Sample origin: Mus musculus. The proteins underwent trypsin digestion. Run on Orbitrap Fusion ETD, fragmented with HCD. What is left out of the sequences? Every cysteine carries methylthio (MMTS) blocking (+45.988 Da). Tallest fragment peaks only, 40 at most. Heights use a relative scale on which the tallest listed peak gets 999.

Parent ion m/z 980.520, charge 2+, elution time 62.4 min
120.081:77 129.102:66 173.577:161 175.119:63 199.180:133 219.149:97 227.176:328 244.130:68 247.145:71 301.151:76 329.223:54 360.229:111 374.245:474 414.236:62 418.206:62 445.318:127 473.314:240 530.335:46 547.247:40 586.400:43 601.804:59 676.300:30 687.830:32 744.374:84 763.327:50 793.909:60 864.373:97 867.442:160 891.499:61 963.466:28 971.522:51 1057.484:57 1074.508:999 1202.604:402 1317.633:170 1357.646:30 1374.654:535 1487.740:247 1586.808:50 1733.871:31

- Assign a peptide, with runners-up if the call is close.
  - LIFVLGN(+0.98)KPLTSEENER 99%

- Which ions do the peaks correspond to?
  {"1074.508": "y9", "1374.654": "y12", "374.245": "b3", "1202.604": "y10", "227.176": "b2", "1487.740": "y13", "473.314": "b4", "1317.633": "y11", "867.442": "y15++", "199.180": "a2", "445.318": "a4", "360.229": "internal IFV", "219.149": "internal FV-CO", "864.373": "y7", "744.374": "y13++", "120.081": "immonium F", "301.151": "internal GN(+0.98)K", "247.145": "internal FV", "244.130": "internal N(+0.98)K", "175.119": "y1", "418.206": "y3", "414.236": "internal LGN(+0.98)K", "793.909": "y14++", "601.804": "y10++", "1057.484": "y9-NH3", "971.522": "parent-H2O++", "1586.808": "y14", "763.327": "y6", "586.400": "b5", "547.247": "y4", "687.830": "y12++", "1733.871": "y15"}